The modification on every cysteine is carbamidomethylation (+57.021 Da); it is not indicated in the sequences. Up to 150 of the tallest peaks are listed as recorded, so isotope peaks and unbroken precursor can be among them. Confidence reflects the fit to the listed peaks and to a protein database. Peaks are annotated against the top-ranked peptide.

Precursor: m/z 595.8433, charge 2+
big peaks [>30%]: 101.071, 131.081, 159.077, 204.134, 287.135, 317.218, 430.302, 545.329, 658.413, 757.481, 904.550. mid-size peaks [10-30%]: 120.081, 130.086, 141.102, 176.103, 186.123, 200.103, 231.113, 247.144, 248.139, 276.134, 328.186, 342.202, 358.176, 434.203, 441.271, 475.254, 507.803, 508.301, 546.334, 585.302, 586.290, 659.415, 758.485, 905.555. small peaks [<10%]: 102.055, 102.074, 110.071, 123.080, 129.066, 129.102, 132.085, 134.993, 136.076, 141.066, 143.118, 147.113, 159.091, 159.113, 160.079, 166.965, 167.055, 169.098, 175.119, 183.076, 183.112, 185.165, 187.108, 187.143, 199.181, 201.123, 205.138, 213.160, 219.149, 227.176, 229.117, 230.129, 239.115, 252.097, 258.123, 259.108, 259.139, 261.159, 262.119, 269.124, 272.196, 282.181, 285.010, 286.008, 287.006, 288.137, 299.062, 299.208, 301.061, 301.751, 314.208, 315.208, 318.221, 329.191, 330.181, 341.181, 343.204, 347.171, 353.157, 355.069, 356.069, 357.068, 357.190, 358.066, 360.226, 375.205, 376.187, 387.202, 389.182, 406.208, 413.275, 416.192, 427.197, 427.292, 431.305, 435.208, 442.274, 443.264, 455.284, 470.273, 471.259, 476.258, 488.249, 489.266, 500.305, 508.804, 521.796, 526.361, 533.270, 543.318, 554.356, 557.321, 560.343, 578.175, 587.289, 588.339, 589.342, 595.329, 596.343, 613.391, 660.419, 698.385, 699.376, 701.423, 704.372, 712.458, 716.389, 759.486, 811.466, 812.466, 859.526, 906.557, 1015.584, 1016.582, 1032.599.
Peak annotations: nothing assigned
Top hit: not identified

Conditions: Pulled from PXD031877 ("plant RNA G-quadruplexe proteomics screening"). In terms of species, the sample is from Arabidopsis thaliana. The sample: material: 7-day-old seedling lysate. Cleaved with trypsin. Instrument = Q Exactive HF-X.